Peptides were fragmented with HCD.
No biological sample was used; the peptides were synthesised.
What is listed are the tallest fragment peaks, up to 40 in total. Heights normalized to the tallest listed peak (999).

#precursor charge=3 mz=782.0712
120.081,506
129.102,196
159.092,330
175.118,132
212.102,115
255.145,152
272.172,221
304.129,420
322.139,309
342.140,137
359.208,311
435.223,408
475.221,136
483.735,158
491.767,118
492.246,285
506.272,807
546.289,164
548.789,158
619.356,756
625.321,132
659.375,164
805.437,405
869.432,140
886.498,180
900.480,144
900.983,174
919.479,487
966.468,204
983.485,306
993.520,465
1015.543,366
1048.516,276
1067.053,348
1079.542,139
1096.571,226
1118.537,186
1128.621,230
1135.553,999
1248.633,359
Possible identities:
1. NPFWRGPQILSENWLFSPR (confidence 0.99)
Modifications: none
Molecular formula: C111H158N30O27
Precursor error: +0.2 ppm
Bond coverage: 13 of 18
Observed mass: 2343.192 Da
Stretches of unproven order: N1-P2, F3-W4, R5-Q8
Annotation:
y9: 1135.553
y4: 506.272
y5: 619.356
imm. F: 120.081
y7: 919.479
y6: 805.437
y10: 1248.633
y17^2+: 1067.053
imm. W: 159.092
y3: 359.208
b8: 983.485
b8^2+: 492.246
y8: 1048.516
b9: 1096.571
y2: 272.172
b8-17: 966.468
y9-17: 1118.537
y15^2+ M+1: 900.983
b9^2+: 548.789
b8-17^2+: 483.735
y2-17: 255.145
y15^2+: 900.480
b9-17: 1079.542
b3-17: 342.140
y1: 175.118
b2: 212.102